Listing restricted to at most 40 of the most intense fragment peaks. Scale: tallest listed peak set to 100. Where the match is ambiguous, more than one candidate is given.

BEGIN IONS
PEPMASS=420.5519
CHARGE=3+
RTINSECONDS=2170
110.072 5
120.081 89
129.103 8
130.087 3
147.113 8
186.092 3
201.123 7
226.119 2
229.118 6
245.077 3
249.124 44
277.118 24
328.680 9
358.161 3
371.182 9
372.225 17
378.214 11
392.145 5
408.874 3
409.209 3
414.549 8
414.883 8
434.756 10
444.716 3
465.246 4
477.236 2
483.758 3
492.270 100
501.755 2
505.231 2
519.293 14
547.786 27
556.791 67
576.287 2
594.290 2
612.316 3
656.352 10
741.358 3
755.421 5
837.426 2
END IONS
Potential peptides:
1. FEDIVHFPQK	secure
Modifications: none
Elemental formula: C60H86N14O16
Mass error: -0.6 ppm
Explained intensity: 96%
Order not fixed by the main ion series: P8-Q9
Assigned peaks:
m/z 110.072: imm. H
m/z 120.081: imm. F
m/z 129.103: y(1)-H2O
m/z 130.087: y(1)-NH3
m/z 147.113: y(1)
m/z 201.123: int. DI-CO
m/z 226.119: int. PQ
m/z 229.118: int. DI
m/z 245.077: int. ED
m/z 249.124: a(2)
m/z 277.118: b(2)
m/z 328.680: y(5)(2+)
m/z 358.161: int. EDI
m/z 371.182: b(6)(2+)
m/z 372.225: y(3)
m/z 378.214: y(6)(2+)
m/z 392.145: b(3)
m/z 414.549: prec-H2O(3+)
m/z 414.883: prec-H2O(3+) iso1
m/z 434.756: y(7)(2+)
m/z 444.716: b(7)(2+)
m/z 465.246: int. DIVH
m/z 477.236: a(4)
m/z 483.758: y(8)-NH3(2+)
m/z 492.270: y(8)(2+)
m/z 505.231: b(4)
m/z 519.293: y(4)
m/z 547.786: y(9)-H2O(2+)
m/z 556.791: y(9)(2+)
m/z 656.352: y(5)
m/z 741.358: b(6)
m/z 755.421: y(6)

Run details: Conditions of this sample: run type: standard. For these spectra the fragmentation method was HCD. The sample consists of synthetic peptides.